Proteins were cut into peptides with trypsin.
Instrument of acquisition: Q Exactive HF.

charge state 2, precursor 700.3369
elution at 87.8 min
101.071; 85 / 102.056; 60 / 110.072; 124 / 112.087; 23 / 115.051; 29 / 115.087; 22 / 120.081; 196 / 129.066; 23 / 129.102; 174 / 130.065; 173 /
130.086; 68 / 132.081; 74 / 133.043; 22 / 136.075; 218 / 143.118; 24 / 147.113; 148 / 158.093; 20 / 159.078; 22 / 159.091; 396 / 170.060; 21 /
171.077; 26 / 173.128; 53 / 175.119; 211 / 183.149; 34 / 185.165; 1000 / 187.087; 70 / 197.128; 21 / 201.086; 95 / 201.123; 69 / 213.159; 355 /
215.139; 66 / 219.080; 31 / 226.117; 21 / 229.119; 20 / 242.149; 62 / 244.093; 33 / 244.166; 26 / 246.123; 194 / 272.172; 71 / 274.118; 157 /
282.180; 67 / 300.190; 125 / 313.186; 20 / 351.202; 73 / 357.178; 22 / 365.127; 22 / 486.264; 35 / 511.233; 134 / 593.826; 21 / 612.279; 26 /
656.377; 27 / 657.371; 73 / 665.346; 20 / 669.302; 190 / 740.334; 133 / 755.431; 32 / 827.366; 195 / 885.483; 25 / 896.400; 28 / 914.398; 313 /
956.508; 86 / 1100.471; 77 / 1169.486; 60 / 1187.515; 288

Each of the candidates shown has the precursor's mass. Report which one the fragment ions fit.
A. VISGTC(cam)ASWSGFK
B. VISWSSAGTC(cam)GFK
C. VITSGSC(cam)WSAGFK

Candidate B: VISWSSAGTC(cam)GFK. How many b and y ions match? 6 for A, 13 for B and 4 for C.

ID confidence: 99%
Fragment matches:
101.07  int. AG-28
120.08  F immonium
129.07  int. AG
129.10  y1-18
130.09  y1-17
133.04  C(cam) immonium
147.11  y1
159.08  int. SA
159.09  W immonium
173.13  int. IS-28
185.17  a2
201.12  int. IS
213.16  b2
246.12  int. SW-28
274.12  int. SW
282.18  b3-18
300.19  b3
351.20  y3
365.13  int. C(cam)GF
486.26  b4
511.23  y4
612.28  y5
669.30  y6
740.33  y7
827.37  y8
896.40  y9-18
914.40  y9
1100.47  y10
1169.49  y11-18
1187.52  y11